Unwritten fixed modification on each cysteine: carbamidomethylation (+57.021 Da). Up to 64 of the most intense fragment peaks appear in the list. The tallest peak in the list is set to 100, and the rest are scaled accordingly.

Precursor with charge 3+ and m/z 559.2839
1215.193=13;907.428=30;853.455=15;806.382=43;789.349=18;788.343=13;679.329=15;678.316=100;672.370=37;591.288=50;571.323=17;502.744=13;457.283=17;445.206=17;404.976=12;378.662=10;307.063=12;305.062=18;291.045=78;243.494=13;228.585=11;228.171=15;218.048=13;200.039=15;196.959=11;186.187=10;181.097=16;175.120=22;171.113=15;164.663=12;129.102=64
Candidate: KVSAANTPTQSSSNQR, secure
Mods: none; Monoisotopic mass: 1674.8285 Da; Precursor mass error: +0.8 ppm; Backbone bonds with an ion: 9 of 15; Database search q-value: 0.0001; Stretches of unproven order: K1-V2, S3-A5, S12-Q15
Annotation: 678.316 -> y6, 591.288 -> y5, 806.382 -> y7, 672.370 -> b7, 907.428 -> y8, 175.120 -> y1, 789.349 -> y7-NH3, 457.283 -> b5, 571.323 -> b6, 228.171 -> b2, 502.744 -> y9^2

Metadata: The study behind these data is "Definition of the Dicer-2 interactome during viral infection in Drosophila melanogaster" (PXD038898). Sample species: Drosophila melanogaster. The sample: material: whole adult flies; extract: anti-GFP immunoprecipitate. Digested with trypsin. The experiment used Q Exactive as its mass spectrometer.